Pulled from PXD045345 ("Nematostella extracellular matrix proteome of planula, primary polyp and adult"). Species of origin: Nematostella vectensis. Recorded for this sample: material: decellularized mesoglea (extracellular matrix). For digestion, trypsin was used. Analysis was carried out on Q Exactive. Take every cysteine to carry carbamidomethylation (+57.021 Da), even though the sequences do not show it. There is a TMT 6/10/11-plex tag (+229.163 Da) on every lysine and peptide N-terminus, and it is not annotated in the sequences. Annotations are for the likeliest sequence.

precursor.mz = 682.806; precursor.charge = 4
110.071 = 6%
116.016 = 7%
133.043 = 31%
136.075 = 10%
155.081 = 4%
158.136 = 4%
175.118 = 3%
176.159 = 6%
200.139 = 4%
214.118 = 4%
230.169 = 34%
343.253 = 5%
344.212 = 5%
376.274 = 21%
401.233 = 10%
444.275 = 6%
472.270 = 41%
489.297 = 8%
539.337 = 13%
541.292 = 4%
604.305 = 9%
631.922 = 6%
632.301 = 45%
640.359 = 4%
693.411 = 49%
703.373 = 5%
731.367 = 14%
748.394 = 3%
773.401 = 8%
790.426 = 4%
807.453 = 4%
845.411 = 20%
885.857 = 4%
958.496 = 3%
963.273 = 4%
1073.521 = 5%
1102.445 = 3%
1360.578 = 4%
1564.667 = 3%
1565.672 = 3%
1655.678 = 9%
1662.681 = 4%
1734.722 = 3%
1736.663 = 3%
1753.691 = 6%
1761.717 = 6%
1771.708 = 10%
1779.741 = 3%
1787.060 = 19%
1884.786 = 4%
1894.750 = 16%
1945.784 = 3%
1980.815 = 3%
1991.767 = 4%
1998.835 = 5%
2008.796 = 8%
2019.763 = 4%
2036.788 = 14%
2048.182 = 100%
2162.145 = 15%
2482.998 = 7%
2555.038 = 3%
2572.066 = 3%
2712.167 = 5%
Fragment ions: no ion series assigned
Best hit: none found
Precursor neutral mass: 2727.195 Da